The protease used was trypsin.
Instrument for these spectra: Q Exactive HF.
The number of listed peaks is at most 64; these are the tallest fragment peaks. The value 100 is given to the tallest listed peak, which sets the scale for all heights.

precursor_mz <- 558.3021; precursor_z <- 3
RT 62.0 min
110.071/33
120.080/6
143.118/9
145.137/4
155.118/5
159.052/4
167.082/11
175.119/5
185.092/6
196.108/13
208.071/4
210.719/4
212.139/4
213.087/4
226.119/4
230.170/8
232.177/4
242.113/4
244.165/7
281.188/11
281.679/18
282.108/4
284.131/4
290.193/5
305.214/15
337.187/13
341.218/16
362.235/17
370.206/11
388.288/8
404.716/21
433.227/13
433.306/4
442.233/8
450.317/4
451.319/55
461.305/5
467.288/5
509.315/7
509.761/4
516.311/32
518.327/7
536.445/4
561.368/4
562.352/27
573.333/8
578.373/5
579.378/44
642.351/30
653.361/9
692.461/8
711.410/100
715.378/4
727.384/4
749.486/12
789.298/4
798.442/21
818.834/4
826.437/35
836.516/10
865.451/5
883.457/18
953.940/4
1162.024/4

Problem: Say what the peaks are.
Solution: 451.319 [y1 +K(tmtpro)] | 579.378 [y2 +Q] | 290.193 [y2(2+)] | 692.461 [y3 +L] | 749.486 [y4 +G] | 836.516 [y5 +S] | 467.288 [y6(2+) +P] | 362.235 [b1 +(tmtpro)-G] | 516.311 [b3 +PG] | 573.333 [b4 +G] | 433.306 [y1-18] | 561.368 [y2-18] | 562.352 [y2-17] | 281.679 [y2-17(2+)] | 642.351 [b5-98] | 826.437 [b7-98] | 883.457 [b8-98] | 167.082 [internal PS-18] | 185.092 [internal PS] | 242.113 [internal PSG] | 305.214 [tag ion]

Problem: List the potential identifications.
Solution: (tmtpro)-GPGGS(ph)PSGLQK(tmtpro) [confident, 99%]

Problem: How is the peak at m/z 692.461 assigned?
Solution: m/z 692.461 is assigned as y3, that is, the last 3 residues (LQK), charge 1+.

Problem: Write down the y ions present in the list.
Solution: y1, y2, y3, y4, y5 and y6.

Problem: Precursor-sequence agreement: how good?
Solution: That is an error of +0.1 ppm, since the calculated m/z is 558.3020.